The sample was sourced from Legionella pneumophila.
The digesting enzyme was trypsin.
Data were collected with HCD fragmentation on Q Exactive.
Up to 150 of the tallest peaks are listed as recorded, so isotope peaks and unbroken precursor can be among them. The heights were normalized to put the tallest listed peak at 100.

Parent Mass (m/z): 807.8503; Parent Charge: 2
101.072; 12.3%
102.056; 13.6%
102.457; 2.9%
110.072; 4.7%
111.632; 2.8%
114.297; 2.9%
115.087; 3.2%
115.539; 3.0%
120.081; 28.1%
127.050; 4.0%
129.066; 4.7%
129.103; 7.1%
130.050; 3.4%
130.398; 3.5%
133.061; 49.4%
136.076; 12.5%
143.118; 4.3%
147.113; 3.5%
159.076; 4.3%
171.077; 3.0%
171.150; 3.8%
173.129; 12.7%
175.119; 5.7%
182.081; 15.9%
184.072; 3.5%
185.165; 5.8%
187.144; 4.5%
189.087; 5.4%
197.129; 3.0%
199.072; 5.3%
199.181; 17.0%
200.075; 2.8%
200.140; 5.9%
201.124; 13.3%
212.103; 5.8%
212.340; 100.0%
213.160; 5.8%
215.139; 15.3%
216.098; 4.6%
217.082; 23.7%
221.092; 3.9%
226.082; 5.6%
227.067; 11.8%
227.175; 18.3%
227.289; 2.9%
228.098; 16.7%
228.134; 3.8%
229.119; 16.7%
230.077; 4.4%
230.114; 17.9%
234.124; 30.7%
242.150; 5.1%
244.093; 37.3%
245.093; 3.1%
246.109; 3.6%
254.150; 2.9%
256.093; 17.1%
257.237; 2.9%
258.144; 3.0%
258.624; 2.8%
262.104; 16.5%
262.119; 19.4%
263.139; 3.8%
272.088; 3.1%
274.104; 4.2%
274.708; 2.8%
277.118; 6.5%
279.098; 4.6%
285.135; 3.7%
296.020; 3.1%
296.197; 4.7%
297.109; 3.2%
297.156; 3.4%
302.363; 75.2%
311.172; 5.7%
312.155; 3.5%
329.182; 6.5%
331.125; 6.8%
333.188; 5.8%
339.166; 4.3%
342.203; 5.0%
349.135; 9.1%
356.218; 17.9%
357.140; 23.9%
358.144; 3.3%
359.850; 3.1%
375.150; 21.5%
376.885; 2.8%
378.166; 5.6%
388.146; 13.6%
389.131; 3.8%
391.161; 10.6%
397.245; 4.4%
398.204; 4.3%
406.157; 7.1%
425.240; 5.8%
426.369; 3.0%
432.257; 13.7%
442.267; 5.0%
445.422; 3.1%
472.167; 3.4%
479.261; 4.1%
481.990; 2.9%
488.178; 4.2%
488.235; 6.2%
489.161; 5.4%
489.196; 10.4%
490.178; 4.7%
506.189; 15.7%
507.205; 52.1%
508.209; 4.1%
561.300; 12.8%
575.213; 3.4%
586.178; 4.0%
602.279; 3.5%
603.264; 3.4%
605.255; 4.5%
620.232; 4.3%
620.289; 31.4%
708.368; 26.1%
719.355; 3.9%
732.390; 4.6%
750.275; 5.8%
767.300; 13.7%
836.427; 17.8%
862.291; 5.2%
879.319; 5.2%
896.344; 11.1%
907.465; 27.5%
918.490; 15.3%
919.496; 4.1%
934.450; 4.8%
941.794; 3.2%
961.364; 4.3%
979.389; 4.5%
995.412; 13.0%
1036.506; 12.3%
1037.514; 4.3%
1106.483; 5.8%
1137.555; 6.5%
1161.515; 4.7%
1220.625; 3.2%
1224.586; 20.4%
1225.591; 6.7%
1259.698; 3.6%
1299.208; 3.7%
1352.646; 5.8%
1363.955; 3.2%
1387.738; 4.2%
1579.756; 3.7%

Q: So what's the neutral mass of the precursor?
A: In daltons, 1613.686, from (m/z − 1.00728) × 2.

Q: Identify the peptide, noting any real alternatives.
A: NFEDNFEVITGSEN - 99%

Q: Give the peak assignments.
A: 507.205 -> y5, 133.061 -> y1, 244.093 -> y2-H2O, 620.289 -> y6, 234.124 -> a2, 120.081 -> immonium F, 375.150 -> internal TGSE, 262.119 -> b2, 256.093 -> internal GSE-H2O, 228.098 -> internal TGS-H2O, 262.104 -> y2, 506.189 -> b4, 767.300 -> b6, 388.146 -> y4-H2O, 102.056 -> immonium E, 995.412 -> b8, 896.344 -> b7, 391.161 -> b3, 489.196 -> y5-H2O, 349.135 -> y3, 406.157 -> y4, 331.125 -> y3-H2O, 750.275 -> b6-NH3, 489.161 -> b4-NH3, 879.319 -> b7-NH3, 342.203 -> internal EVI, 490.178 -> y5-NH3, 620.232 -> b5, 488.178 -> b4-H2O, 274.104 -> internal GSE, 508.209 -> y5 iso1, 719.355 -> y7, 389.131 -> y4-NH3, 246.109 -> internal TGS, 602.279 -> y6-H2O, 603.264 -> y6-NH3, 245.093 -> b2-NH3

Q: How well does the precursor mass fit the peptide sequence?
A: The calculated m/z equals 807.8495; accordingly, the error equals +0.9 ppm.

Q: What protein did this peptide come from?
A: DUF4845 domain-containing protein (NCTC12000_02011, A0A128XIA4), residues 117 to 130 (not unique: other genes encoding it, 3).

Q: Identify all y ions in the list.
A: y1, y2, y3, y4, y5, y6 and y7.